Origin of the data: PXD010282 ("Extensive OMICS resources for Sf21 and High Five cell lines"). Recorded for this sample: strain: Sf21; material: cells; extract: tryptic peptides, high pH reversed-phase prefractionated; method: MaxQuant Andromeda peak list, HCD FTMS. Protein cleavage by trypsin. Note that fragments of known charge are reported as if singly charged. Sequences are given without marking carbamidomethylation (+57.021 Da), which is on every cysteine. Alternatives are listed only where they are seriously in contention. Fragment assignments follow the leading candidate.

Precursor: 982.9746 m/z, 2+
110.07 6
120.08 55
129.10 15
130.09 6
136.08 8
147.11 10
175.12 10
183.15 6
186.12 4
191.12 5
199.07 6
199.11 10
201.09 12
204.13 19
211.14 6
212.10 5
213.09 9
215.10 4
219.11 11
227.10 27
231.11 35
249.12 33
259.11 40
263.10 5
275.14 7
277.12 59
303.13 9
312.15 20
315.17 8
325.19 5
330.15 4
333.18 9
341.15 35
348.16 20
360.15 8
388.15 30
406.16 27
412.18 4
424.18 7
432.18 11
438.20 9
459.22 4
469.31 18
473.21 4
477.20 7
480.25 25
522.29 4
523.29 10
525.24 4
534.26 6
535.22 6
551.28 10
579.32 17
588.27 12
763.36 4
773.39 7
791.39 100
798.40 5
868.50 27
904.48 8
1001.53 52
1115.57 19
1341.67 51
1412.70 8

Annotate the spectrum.
y_1 +K	147.11
y_2 +G	204.13
y_3 +E	333.18
y_4 +F	480.25
y_5 +V	579.32
y_7 +PD	791.39
y_8 +L	904.48
y_9 +P	1001.53
y_10 +N	1115.57
y_12 +PE	1341.67
y_13 +A	1412.70
b_2 +EF	277.12
b_3 +E	406.16
y_1-H2O	129.10
y_1-NH3	130.09
y_2-H2O	186.12
y_3-H2O	315.17
y_7-H2O	773.39
b_2-H2O	259.11
b_3-H2O	388.15
b_4-H2O	535.22
a_2	249.12
int(PL-CO)	183.15
int(FA-CO)	191.12
int(PE-CO)	199.11
int(PL)	211.14
int(NP)	212.10
int(PD)	213.09
int(DV)	215.10
int(FA)	219.11
int(PE)	227.10
int(PDV)	312.15
int(NPL)	325.19
int(EFA-H2O)	330.15
int(PEN)	341.15
int(EFA)	348.16
int(APEN)	412.18
int(FEF)	424.18
int(PENP)	438.20
int(PDVF)	459.22
int(PLPDV)	522.29
int(PENPL)	551.28
int(PDVFE)	588.27
imm(F)	120.08

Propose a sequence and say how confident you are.
1. EFEFAPENPLPDVFEGK, 90%